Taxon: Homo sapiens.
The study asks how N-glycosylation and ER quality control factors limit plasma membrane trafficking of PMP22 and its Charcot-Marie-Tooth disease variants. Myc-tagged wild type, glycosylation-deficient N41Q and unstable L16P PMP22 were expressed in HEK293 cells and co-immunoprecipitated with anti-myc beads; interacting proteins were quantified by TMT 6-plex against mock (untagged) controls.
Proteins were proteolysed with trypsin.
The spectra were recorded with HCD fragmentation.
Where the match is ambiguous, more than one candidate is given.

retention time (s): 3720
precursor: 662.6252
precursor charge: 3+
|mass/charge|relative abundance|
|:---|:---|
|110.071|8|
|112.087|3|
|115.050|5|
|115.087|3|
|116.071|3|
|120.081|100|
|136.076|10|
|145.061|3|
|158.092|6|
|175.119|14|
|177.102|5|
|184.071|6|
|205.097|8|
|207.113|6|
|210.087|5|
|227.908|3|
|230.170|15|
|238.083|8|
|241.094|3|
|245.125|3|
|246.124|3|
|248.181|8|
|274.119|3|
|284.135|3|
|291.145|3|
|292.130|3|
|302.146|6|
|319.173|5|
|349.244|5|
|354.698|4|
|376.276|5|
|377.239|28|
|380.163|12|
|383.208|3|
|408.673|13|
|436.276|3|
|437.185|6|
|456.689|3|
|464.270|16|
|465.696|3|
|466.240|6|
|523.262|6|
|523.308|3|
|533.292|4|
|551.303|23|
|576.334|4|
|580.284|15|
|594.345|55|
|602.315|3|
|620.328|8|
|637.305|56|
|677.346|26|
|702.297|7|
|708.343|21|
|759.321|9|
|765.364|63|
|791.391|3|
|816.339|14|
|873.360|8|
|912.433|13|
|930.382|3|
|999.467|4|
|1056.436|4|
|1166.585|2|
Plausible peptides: {"[+229.1629]-FSSC[+47.9847]GGGGGSFGAGGGFGSR": 0.90}
PTMs: a TMT 6/10/11-plex tag on the N-terminus and trioxidation on C4; Formula: C79[13C]4H121N24[15N]O30S; Theoretical neutral mass: 1984.8536 Da; From protein: Keratin, type II cytoskeletal 1 (KRT1, P04264); Protein positions: 46-65; Taxon: Homo sapiens; Order not fixed by the main ion series: G18-S19
Peak labels:
112.087,imm(R-17)
115.050,internal GG
120.081,imm(F)
145.061,internal GS
158.092,y1-17
175.119,y1
177.102,internal FG-28
205.097,internal FG
230.170,whole tag
245.125,y2-17
274.119,internal GSF-18
292.130,internal GSF
302.146,y3-17
319.173,y3
349.244,a1
377.239,b1
436.276,a2
464.270,b2
466.240,y4
523.262,y5
523.308,a3
533.292,b3-18
551.303,b3
580.284,y6
637.305,y7
702.297,b4
708.343,y8
759.321,b5
765.364,y9
816.339,b6
873.360,b7
912.433,y10
930.382,b8
999.467,y11